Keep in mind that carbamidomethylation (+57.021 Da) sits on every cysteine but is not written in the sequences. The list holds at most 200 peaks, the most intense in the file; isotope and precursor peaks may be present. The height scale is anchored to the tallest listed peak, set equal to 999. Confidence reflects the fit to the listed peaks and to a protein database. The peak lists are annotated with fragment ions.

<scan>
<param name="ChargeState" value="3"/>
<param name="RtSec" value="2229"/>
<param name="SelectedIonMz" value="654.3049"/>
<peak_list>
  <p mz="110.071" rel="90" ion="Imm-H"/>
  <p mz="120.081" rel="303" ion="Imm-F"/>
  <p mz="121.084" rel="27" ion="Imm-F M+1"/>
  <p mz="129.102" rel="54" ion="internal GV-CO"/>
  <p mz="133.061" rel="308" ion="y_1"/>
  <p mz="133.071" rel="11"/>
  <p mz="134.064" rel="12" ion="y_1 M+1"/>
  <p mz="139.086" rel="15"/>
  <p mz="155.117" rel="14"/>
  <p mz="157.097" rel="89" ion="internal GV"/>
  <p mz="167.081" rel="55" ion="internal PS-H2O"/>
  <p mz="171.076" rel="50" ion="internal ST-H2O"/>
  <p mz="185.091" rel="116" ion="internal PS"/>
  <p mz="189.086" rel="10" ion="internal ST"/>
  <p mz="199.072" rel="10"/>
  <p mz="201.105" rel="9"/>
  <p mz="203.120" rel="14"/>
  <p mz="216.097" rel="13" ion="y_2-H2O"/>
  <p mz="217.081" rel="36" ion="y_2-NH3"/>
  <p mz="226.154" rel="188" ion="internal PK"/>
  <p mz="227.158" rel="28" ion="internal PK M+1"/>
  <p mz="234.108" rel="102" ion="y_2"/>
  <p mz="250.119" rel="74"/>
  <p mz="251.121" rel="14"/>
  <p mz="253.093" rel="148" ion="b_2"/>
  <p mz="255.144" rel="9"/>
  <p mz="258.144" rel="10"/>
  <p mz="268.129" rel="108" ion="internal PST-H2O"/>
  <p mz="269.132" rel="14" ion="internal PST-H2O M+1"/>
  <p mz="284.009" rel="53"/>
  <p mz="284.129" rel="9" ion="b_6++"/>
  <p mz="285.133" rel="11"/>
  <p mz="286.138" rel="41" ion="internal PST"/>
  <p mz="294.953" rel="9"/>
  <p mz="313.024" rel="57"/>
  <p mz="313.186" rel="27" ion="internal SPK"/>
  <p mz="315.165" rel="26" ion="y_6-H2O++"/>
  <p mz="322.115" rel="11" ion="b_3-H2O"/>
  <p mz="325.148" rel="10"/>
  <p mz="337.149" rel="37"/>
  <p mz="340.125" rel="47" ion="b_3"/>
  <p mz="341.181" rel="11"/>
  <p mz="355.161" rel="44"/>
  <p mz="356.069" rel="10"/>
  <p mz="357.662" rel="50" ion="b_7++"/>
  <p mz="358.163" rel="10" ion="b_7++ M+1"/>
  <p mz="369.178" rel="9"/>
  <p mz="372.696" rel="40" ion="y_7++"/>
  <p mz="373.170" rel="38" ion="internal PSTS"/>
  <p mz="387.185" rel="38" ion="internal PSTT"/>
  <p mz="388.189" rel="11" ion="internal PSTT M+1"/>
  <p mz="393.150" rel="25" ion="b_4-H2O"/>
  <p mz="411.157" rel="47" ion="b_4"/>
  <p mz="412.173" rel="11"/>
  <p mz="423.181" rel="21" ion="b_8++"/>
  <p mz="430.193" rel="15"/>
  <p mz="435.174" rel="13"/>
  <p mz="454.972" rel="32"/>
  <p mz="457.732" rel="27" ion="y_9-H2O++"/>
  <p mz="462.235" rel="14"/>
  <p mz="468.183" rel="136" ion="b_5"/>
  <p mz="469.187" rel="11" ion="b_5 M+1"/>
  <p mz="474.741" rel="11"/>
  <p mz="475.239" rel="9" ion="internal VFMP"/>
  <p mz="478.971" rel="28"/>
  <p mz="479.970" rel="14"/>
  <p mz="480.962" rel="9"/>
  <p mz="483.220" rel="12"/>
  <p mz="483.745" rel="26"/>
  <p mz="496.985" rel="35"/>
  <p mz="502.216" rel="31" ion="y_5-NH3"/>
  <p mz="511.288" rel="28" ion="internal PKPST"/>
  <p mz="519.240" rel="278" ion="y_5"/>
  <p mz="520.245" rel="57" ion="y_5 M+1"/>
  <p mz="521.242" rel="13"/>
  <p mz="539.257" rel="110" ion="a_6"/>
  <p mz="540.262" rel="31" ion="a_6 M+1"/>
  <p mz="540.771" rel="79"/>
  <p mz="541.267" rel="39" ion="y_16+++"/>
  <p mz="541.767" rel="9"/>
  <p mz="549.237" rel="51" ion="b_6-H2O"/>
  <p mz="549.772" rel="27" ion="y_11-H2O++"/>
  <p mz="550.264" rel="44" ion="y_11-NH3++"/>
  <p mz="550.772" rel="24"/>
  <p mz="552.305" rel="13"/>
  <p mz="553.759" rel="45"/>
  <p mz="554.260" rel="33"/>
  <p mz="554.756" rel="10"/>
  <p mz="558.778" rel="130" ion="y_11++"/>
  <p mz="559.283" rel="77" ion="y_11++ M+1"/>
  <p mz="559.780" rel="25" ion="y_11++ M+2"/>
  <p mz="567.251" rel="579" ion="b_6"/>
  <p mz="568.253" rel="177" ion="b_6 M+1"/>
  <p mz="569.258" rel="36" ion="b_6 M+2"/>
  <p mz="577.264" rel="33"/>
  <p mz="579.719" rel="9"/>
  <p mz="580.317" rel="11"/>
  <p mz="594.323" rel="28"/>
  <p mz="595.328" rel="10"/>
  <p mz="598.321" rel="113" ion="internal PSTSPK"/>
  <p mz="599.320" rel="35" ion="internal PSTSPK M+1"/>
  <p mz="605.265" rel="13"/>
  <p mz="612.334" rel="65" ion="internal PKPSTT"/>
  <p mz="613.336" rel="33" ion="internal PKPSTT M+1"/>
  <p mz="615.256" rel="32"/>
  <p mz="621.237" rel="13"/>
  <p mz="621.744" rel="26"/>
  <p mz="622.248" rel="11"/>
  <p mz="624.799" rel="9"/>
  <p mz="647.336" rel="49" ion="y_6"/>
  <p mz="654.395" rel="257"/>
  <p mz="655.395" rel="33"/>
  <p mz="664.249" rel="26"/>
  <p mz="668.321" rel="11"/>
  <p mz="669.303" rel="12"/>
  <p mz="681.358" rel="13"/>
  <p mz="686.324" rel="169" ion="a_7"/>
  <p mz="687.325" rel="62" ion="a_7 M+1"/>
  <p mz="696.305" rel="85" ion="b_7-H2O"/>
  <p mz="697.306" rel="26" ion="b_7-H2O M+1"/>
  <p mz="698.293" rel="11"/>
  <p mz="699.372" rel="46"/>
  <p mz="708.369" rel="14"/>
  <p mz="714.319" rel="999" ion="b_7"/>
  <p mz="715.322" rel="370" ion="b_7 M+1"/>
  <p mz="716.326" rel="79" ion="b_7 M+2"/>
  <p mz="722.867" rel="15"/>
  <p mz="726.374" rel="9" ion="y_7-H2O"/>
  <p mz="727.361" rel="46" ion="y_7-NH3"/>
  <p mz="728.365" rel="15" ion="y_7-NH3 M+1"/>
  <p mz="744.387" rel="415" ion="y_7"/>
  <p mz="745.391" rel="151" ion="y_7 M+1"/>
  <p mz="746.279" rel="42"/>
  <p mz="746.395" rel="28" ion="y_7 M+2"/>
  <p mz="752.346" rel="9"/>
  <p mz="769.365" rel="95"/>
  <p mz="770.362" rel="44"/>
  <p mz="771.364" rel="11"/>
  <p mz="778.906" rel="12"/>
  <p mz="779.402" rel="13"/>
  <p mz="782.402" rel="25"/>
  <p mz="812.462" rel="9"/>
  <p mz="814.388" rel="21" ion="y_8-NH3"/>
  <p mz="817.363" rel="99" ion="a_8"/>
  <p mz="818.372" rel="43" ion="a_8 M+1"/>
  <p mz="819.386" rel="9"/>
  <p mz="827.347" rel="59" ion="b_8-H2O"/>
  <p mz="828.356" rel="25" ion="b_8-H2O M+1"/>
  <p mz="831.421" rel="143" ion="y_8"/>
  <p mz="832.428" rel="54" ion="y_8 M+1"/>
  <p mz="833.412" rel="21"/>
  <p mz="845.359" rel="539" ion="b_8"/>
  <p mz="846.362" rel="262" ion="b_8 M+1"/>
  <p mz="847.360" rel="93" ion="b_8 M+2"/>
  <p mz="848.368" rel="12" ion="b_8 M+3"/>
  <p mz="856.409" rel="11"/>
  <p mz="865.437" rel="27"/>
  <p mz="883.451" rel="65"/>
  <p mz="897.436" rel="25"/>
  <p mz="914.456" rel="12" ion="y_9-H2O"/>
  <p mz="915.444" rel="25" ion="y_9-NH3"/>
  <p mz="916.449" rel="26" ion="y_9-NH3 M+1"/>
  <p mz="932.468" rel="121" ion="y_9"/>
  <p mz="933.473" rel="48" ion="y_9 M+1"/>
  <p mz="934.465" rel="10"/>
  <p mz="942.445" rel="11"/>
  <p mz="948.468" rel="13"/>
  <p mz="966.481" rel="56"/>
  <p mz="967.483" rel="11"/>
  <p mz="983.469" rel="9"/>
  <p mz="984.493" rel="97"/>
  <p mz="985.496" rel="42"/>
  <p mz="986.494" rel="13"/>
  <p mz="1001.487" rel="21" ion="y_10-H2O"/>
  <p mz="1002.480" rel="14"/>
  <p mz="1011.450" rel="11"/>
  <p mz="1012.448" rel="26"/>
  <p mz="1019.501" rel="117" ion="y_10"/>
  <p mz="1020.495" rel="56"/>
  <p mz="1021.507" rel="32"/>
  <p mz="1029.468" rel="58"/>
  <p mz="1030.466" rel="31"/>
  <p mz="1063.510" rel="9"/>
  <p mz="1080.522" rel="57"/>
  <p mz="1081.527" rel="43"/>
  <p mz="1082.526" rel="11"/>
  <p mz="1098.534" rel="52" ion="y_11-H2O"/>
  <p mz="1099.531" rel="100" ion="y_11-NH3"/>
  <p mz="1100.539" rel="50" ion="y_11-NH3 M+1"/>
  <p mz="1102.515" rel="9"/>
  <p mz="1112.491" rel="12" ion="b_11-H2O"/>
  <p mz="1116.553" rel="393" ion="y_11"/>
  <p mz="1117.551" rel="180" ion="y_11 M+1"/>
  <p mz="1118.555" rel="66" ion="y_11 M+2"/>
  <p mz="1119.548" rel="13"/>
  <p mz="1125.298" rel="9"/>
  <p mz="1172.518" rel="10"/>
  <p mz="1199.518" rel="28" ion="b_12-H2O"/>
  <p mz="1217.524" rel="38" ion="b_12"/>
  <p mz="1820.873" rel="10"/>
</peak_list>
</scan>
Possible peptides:
1. HDSAGVFMPSTSPKPSTTN (99%)
Calculated monoisotopic mass: 1959.8996 Da
Precursor mass error: -3.4 ppm
Backbone bonds with an ion: 15 of 18
Neutral mass: 1959.893 Da

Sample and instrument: In terms of species, the sample is from Homo sapiens. Fragmentation | HCD.